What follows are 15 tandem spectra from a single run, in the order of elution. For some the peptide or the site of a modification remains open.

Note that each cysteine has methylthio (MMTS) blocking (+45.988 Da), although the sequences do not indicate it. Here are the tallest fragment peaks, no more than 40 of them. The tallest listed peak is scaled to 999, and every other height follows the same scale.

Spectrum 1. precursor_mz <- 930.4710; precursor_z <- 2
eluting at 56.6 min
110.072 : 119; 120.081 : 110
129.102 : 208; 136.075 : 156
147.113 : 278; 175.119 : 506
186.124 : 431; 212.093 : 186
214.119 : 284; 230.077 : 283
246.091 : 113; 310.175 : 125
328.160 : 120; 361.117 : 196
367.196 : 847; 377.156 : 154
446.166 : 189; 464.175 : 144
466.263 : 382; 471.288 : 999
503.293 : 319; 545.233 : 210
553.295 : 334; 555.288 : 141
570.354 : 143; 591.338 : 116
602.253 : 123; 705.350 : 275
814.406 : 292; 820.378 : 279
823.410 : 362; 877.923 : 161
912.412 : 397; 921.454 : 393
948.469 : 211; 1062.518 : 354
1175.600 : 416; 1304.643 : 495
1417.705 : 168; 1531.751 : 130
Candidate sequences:
#1 NVNNLELNKDSDQLSR at M+1 (99%)
Chemical formula: C75H127N25O30
Calculated monoisotopic mass: 1857.9181 Da
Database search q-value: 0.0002
Assigned peaks: [(175.119, "y(1)"), (186.124, "a(2)"), (214.119, "b(2)"), (328.160, "b(3)"), (503.293, "y(4)"), (555.288, "b(5)"), (705.350, "y(6)"), (814.406, "y(14)-H2O 2+"), (820.378, "y(7)"), (823.410, "y(14) 2+"), (921.454, "prec-NH3 2+"), (948.469, "y(8)"), (1062.518, "y(9)"), (1175.600, "y(10)"), (1304.643, "y(11)"), (1531.751, "y(13)")]

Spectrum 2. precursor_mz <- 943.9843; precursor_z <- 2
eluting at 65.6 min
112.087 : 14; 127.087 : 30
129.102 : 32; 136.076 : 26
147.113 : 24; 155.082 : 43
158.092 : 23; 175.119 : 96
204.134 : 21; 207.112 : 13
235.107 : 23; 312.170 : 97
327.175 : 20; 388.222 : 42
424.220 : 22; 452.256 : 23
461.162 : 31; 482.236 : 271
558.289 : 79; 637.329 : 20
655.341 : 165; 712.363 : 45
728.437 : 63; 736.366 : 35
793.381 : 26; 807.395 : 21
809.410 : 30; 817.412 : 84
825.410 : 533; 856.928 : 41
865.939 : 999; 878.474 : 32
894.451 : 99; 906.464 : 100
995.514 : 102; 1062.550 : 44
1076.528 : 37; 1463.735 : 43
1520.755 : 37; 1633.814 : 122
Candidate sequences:
#1 VGPP(ox)GPSGNIGLP(ox)GPP(ox)GP(ox)AGK (75%)
Assigned peaks: [(127.087, "int GP-CO"), (129.102, "a(2)"), (147.113, "y(1)"), (155.082, "int GP"), (204.134, "y(2)"), (388.222, "y(4)"), (424.220, "b(5)"), (558.289, "y(6)"), (655.341, "y(7)"), (712.363, "y(8)"), (817.412, "y(18) 2+"), (825.410, "y(9)"), (856.928, "y(19)-H2O 2+"), (865.939, "y(19) 2+"), (894.451, "y(20) 2+"), (995.514, "y(11)"), (1062.550, "b(12)"), (1463.735, "y(16)"), (1520.755, "y(17)"), (1633.814, "y(18)")]

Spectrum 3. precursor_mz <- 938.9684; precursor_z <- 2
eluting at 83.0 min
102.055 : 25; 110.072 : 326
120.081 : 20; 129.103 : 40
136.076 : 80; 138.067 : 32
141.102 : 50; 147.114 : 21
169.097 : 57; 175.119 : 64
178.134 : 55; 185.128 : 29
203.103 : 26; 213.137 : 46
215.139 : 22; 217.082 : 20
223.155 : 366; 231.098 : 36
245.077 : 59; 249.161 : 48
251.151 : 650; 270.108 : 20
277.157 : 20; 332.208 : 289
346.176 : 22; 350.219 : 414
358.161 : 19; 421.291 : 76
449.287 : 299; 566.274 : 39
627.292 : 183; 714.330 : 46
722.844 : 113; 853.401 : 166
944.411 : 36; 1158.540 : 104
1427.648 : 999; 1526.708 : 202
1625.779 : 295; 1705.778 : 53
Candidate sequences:
#1 HLVVPGDTITTDTGYMR at M+1 (90%)
Chemical formula: C81H130N22O27S
Calculated monoisotopic mass: 1874.9196 Da
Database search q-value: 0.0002
Assigned peaks: [(110.072, "imm H"), (136.076, "imm Y"), (175.119, "y(1)"), (203.103, "int TT"), (215.139, "int TI"), (217.082, "int DT"), (223.155, "a(2)"), (251.151, "b(2)"), (270.108, "int PGD"), (332.208, "b(3)-H2O"), (350.219, "b(3)"), (421.291, "a(4)"), (449.287, "b(4)"), (627.292, "y(5)"), (714.330, "y(13) 2+"), (944.411, "y(8)"), (1158.540, "y(10)"), (1427.648, "y(13)"), (1526.708, "y(14)"), (1625.779, "y(15)")]

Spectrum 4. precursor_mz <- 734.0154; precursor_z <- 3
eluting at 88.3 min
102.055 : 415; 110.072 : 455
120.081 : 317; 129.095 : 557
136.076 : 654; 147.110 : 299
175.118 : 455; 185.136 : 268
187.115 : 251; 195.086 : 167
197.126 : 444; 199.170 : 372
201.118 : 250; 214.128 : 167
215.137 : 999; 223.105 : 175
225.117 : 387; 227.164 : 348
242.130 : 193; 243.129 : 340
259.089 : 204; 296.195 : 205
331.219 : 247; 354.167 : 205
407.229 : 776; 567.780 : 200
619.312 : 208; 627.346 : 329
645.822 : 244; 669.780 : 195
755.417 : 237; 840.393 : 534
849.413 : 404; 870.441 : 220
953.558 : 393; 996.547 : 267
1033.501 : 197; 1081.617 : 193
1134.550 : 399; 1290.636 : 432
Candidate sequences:
#1 EIEEPFEKDQIGSSAMPYK at M+2 (60%)
Assigned peaks: [(102.055, "a(1)"), (120.081, "imm F"), (136.076, "imm Y"), (147.110, "y(1)"), (215.137, "a(2)"), (354.167, "b(3)-H2O"), (407.229, "y(3)"), (840.393, "y(8)"), (849.413, "y(15) 2+")]

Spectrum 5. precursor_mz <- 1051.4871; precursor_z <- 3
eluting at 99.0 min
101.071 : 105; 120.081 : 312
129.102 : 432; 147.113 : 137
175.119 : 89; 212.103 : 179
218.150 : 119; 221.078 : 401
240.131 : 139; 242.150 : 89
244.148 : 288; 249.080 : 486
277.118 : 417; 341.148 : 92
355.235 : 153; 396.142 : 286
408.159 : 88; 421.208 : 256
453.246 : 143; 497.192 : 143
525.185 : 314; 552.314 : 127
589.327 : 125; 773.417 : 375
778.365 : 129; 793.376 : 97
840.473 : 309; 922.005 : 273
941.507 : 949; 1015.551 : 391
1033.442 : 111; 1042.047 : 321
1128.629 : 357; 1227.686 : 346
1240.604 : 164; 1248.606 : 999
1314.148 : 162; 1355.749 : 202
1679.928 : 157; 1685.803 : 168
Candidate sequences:
#1 CVFEMPNENDKLN(deam)DIDASKPAPVQNTSK at M+1 (30%)
#2 CVFEMPN(deam)ENDKLNDIDASKPAPVQNTSK at M+1 (30%)
#3 CVFEMPNEN(deam)DKLNDIDASKPAPVQNTSK at M+1 (25%)
Assigned peaks under the best match: [(101.071, "imm Q"), (120.081, "imm F"), (129.102, "y(1)-H2O"), (147.113, "y(1)"), (212.103, "int PN"), (221.078, "a(2)"), (277.118, "int FE"), (341.148, "int PNE"), (396.142, "b(3)"), (408.159, "int FEM"), (497.192, "a(4)"), (525.185, "b(4)"), (773.417, "y(7)"), (941.507, "y(9)"), (1227.686, "y(12)"), (1248.606, "y(23) 2+"), (1314.148, "y(24) 2+")]

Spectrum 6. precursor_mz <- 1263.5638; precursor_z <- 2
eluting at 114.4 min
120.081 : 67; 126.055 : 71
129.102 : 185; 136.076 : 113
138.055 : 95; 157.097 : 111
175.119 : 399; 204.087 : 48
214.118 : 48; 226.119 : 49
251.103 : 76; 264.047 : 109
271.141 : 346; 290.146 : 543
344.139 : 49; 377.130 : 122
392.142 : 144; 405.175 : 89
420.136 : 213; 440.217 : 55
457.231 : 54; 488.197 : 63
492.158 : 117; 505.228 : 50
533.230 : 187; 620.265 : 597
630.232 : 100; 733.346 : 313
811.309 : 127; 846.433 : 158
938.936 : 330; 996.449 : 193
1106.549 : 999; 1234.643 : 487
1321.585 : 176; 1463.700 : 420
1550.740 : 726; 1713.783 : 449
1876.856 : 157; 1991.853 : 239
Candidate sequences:
#1 GVNCIDYYSGGDKPYLISGADDR at M+2 (99%)
Chemical formula: C108H162N28O38S2
Calculated monoisotopic mass: 2523.1046 Da
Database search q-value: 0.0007
Assigned peaks: [(129.102, "a(2)"), (136.076, "imm Y"), (157.097, "b(2)"), (175.119, "y(1)"), (214.118, "int VN"), (251.103, "int YS"), (264.047, "int NC"), (271.141, "b(3)"), (290.146, "y(2)"), (377.130, "int NCI"), (392.142, "a(4)"), (405.175, "y(3)"), (420.136, "b(4)"), (492.158, "int NCID"), (505.228, "a(5)"), (533.230, "b(5)"), (620.265, "y(6)"), (630.232, "b(6)-H2O"), (733.346, "y(7)"), (811.309, "b(7)"), (846.433, "y(8)"), (938.936, "y(17) 2+"), (996.449, "b(18) 2+"), (1106.549, "y(10)"), (1234.643, "y(11)"), (1463.700, "y(14)"), (1550.740, "y(15)"), (1713.783, "y(16)"), (1876.856, "y(17)")]

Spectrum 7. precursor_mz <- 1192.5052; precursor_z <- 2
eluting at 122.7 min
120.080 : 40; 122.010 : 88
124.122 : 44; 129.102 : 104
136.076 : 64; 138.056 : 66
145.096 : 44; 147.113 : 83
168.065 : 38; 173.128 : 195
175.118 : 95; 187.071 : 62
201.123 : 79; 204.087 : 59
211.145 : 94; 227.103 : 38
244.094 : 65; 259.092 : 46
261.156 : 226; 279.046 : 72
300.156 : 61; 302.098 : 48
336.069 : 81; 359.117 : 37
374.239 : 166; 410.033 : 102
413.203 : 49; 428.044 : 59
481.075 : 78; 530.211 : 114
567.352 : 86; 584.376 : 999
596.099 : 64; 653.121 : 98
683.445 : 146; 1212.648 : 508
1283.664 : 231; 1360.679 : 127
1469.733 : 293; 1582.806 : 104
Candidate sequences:
#1 ECCADGELGEAPTESDVPLLNK at M+2 (99%)
Chemical formula: C96H156N24O38S4
Calculated monoisotopic mass: 2380.9895 Da
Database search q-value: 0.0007
Assigned peaks: [(129.102, "y(1)-H2O"), (147.113, "y(1)"), (187.071, "int AD"), (211.145, "int PL"), (244.094, "int ADG"), (261.156, "y(2)"), (279.046, "b(2)"), (300.156, "int GEL"), (302.098, "int DGE"), (336.069, "int CAD"), (374.239, "y(3)"), (410.033, "b(3)-H2O"), (428.044, "b(3)"), (481.075, "b(4)-H2O"), (530.211, "int PTESD"), (567.352, "y(5)-NH3"), (584.376, "y(5)"), (596.099, "b(5)-H2O"), (653.121, "b(6)-H2O"), (683.445, "y(6)"), (1212.648, "y(11)")]

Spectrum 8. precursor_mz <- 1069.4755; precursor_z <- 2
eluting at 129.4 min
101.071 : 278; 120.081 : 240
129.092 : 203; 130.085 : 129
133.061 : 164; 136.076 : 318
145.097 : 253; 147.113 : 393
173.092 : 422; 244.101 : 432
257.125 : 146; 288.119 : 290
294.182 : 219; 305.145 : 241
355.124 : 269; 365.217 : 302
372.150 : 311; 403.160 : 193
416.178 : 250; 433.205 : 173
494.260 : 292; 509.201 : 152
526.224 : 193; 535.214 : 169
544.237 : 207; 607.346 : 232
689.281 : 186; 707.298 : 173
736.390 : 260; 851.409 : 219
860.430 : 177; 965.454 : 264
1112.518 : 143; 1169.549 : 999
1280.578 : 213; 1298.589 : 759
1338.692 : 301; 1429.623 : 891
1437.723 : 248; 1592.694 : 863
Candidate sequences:
#1 TADQQYMEGFNDELEAFK at M+2 (90%)
Chemical formula: C93H134N22O34S
Calculated monoisotopic mass: 2134.9154 Da
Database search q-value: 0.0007
Assigned peaks: [(101.071, "imm Q"), (120.081, "imm F"), (130.085, "y(1)-NH3"), (136.076, "imm Y"), (145.097, "a(2)"), (147.113, "y(1)"), (173.092, "b(2)"), (257.125, "int QQ"), (288.119, "b(3)"), (294.182, "y(2)"), (365.217, "y(3)"), (372.150, "int DQQ"), (416.178, "b(4)"), (494.260, "y(4)"), (526.224, "b(5)-H2O"), (535.214, "int DQQY"), (544.237, "b(5)"), (607.346, "y(5)"), (689.281, "b(6)-H2O"), (707.298, "b(6)"), (736.390, "y(6)"), (851.409, "y(7)"), (965.454, "y(8)"), (1112.518, "y(9)"), (1169.549, "y(10)"), (1280.578, "y(11)-H2O"), (1298.589, "y(11)"), (1429.623, "y(12)"), (1592.694, "y(13)")]

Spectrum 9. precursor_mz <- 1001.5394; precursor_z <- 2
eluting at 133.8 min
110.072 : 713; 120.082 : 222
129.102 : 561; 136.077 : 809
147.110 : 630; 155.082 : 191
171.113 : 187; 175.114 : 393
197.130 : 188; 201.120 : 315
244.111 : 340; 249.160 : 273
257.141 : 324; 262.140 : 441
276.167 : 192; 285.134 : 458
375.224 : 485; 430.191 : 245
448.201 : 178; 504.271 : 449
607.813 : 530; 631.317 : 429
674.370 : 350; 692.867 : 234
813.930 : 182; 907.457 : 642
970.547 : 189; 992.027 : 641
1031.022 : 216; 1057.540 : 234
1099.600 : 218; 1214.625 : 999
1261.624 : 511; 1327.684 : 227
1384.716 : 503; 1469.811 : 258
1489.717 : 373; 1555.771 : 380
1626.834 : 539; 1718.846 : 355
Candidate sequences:
#1 RPFTANLGLEDIGIELDK at M+1 (99%)
Chemical formula: C89H145N23O29
Calculated monoisotopic mass: 2000.0579 Da
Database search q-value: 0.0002
Assigned peaks: [(120.082, "imm F"), (129.102, "y(1)-H2O"), (147.110, "y(1)"), (171.113, "int LG"), (262.140, "y(2)"), (375.224, "y(3)"), (504.271, "y(4)"), (607.813, "b(11) 2+"), (674.370, "y(6)"), (692.867, "b(13) 2+"), (813.930, "b(15) 2+"), (970.547, "b(9)"), (992.027, "prec-H2O 2+"), (1099.600, "b(10)"), (1214.625, "b(11)"), (1327.684, "b(12)"), (1384.716, "b(13)"), (1626.834, "b(15)")]

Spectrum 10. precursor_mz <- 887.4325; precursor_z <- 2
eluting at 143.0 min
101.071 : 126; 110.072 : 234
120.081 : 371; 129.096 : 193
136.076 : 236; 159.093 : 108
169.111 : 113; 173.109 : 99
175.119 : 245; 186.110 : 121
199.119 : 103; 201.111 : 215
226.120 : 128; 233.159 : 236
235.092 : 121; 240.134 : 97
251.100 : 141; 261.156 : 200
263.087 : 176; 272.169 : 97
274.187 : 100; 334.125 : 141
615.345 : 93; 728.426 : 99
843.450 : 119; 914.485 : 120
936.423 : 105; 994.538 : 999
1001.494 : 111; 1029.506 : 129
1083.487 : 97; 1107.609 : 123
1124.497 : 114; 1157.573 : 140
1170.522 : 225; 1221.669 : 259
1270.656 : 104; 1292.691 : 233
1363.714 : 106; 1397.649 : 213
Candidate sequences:
#1 TCGTAANLPFFTVEVR at M+2 (90%)
Chemical formula: C78H122N20O23S2
Calculated monoisotopic mass: 1770.8433 Da
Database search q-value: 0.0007
Assigned peaks: [(120.081, "imm F"), (175.119, "y(1)"), (274.187, "y(2)"), (994.538, "y(8)"), (1107.609, "y(9)"), (1221.669, "y(10)"), (1292.691, "y(11)"), (1363.714, "y(12)")]

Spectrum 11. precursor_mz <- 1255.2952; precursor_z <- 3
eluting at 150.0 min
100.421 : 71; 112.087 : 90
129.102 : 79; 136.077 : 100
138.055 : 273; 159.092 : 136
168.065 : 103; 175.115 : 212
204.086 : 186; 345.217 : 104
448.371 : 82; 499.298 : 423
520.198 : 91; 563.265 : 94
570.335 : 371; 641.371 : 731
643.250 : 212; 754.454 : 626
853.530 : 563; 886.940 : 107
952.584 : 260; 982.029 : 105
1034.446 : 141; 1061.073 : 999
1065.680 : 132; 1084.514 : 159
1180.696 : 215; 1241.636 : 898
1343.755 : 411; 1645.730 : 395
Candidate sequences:
#1 STGDPVNLYHVTYDTPSGQTGDIYDIVVIAAPLNR at M+2 (90%)
Chemical formula: C167H257N43O56
Calculated monoisotopic mass: 3760.8584 Da
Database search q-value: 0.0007
Assigned peaks: [(112.087, "imm R-NH3"), (136.077, "imm Y"), (499.298, "y(4)"), (570.335, "y(5)"), (641.371, "y(6)"), (754.454, "y(7)"), (853.530, "y(8)"), (952.584, "y(9)"), (1065.680, "y(10)"), (1084.514, "b(10)"), (1180.696, "y(11)"), (1343.755, "y(12)"), (1645.730, "b(15)-H2O")]

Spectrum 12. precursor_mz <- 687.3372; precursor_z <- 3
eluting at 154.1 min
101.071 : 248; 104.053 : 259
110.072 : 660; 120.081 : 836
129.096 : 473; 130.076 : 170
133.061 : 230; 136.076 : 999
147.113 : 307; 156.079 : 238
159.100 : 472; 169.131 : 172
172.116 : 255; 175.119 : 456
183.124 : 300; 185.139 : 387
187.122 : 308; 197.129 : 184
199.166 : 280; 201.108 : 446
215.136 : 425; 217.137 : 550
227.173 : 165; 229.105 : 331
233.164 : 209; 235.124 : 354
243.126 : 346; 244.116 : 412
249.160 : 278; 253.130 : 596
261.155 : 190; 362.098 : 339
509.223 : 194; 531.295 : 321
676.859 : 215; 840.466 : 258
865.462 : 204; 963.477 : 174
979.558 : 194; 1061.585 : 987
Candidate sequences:
#1 MIPCDFMIPVQTQHPVR at M+2 (50%)
Assigned peaks: [(101.071, "imm Q"), (104.053, "imm M"), (110.072, "imm H"), (120.081, "imm F"), (175.119, "y(1)"), (217.137, "a(2)"), (531.295, "y(9) 2+"), (865.462, "y(7)"), (1061.585, "y(9)")]

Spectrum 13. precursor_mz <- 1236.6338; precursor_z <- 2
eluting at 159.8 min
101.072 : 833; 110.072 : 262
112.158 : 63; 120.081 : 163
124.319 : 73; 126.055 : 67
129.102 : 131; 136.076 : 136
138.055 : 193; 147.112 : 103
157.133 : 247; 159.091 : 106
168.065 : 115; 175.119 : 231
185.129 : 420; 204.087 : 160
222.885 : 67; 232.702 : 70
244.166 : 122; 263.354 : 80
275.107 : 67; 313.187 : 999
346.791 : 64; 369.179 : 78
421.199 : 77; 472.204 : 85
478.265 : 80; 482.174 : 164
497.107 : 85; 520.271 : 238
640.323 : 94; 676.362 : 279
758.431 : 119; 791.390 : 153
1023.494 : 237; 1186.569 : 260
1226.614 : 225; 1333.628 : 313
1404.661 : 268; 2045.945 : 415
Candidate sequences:
#1 ALQLPSTGEGLAFFTFDGVSNATK at M+1 (90%)
Chemical formula: C112H171N27O36
Calculated monoisotopic mass: 2470.2380 Da
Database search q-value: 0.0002
Assigned peaks: [(101.072, "imm Q"), (120.081, "imm F"), (129.102, "y(1)-H2O"), (147.112, "y(1)"), (157.133, "a(2)"), (185.129, "b(2)"), (313.187, "b(3)"), (472.204, "int PSTGE"), (520.271, "y(5)"), (676.362, "y(7)"), (791.390, "y(8)"), (1023.494, "y(20) 2+"), (1186.569, "y(11)"), (1333.628, "y(12)"), (1404.661, "y(13)"), (2045.945, "y(20)")]

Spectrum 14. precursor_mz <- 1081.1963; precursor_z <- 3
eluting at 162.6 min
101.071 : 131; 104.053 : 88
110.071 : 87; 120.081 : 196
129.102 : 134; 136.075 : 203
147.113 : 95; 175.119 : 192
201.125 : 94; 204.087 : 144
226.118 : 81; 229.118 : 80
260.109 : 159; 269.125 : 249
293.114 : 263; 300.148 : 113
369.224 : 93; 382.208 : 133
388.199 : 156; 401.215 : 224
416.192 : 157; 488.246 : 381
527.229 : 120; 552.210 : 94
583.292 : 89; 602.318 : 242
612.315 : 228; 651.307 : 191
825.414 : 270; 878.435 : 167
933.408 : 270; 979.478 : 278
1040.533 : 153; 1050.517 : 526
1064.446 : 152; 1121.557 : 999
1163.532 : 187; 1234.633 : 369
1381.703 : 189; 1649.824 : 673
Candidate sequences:
#1 YEMQPQGVMVSIVEPGNFIAATNLYSPER at M+1 (99%)
Chemical formula: C144H222N36O45S2
Calculated monoisotopic mass: 3239.5631 Da
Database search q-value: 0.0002
Assigned peaks: [(101.071, "imm Q"), (104.053, "imm M"), (120.081, "imm F"), (136.075, "imm Y"), (175.119, "y(1)"), (201.125, "int SI"), (226.118, "int QP"), (229.118, "int VE"), (269.125, "int PGN"), (293.114, "b(2)"), (382.208, "int PQGV"), (401.215, "y(3)"), (416.192, "int QGVM"), (488.246, "y(4)"), (552.210, "b(4)"), (612.315, "int PQGVMV"), (651.307, "y(5)"), (825.414, "y(15) 2+"), (878.435, "y(7)"), (933.408, "b(8)"), (979.478, "y(8)"), (1050.517, "y(9)"), (1064.446, "b(9)"), (1121.557, "y(10)"), (1163.532, "b(10)"), (1234.633, "y(11)"), (1381.703, "y(12)"), (1649.824, "y(15)")]

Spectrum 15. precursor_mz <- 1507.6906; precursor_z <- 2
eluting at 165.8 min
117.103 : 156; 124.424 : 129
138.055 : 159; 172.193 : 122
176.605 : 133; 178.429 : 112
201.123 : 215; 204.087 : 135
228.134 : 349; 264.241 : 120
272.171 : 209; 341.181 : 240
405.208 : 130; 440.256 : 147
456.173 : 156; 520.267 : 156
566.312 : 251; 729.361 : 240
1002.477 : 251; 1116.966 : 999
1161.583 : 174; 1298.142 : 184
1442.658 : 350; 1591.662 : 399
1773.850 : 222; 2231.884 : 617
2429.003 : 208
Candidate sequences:
#1 SIVQSAPVPAN(deam)GDSVCPEVDSWYFFPR (90%)
Chemical formula: C136H196N32O42S2
Calculated monoisotopic mass: 3013.3626 Da
Precursor mass error: +1.3 ppm
Assigned peaks: [(201.123, "b(2)"), (228.134, "int VQ"), (272.171, "y(2)"), (456.173, "int PAN(deam)GD"), (566.312, "y(4)"), (729.361, "y(5)"), (1002.477, "y(7)"), (1116.966, "y(19) 2+"), (1442.658, "y(11)"), (1591.662, "y(12)"), (2429.003, "y(21)")]

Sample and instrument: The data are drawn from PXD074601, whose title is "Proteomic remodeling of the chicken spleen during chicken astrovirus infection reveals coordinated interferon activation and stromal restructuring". The sample originates from Gallus gallus. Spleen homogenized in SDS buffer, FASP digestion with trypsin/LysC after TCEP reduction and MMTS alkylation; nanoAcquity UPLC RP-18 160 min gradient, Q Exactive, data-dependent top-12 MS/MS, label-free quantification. Protease for the digest: trypsin. Mass spectrometer used: Q Exactive.